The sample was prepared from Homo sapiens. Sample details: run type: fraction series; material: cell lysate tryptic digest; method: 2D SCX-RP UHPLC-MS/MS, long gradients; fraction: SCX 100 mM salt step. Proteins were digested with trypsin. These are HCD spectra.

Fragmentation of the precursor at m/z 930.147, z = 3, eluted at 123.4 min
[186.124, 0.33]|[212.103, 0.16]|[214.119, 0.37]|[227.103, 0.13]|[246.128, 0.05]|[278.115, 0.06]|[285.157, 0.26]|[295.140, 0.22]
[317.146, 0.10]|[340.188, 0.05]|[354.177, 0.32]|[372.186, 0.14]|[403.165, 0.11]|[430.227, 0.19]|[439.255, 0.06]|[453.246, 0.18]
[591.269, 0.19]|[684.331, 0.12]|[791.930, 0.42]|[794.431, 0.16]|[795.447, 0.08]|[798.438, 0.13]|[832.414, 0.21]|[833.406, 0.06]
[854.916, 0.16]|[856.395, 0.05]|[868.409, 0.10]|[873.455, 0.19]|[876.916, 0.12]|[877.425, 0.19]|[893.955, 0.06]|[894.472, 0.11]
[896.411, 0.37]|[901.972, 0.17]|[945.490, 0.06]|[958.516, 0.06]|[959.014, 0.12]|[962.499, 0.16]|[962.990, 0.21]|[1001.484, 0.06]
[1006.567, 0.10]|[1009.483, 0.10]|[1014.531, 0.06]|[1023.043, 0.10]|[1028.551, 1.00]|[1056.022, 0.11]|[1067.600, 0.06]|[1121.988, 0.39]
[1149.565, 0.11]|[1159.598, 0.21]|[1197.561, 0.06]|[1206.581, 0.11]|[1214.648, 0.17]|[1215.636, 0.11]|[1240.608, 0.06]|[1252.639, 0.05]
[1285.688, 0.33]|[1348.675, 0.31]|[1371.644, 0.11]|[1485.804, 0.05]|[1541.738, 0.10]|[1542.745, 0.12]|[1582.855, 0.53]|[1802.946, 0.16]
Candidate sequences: {"NVASVC[+57.0215]LQ[+0.9840]IGYPTVASVPHSIINGYK": "99%"}
Modified residues: carbamidomethylation on C6 and deamidation on Q8; Cleavages seen: 14 of 25; From protein: Large ribosomal subunit protein uL10 (RPLP0, P05388); Residues: 221-246; Organism: Homo sapiens; Precursor neutral mass: 2787.419 Da; Order not shown by the fragments: N1-V2, C6-L7, T13-V14, S16-V17, P18-H19, S20-K26
Peak labels:
- 794.431: y7
- 1028.551: y9
- 1214.648: y11
- 1285.688: y12
- 1485.804: y14
- 1582.855: y15
- 791.930: y15^2+
- 873.455: y16^2+
- 1802.946: y17
- 901.972: y17^2+
- 958.516: y18^2+
- 1023.043: y19^2+
- 1159.598: y21^2+
- 1252.639: y23^2+
- 214.119: b2
- 285.157: b3
- 372.186: b4
- 1206.581: b11
- 1014.531: y19-NH3^2+
- 354.177: b4-H2O
- 453.246: b5-H2O
- 856.395: b8-NH3
- 186.124: a2
- 403.165: internal C[+57.0215]LQ[+0.9840]
- 959.014: y18^2+ isotope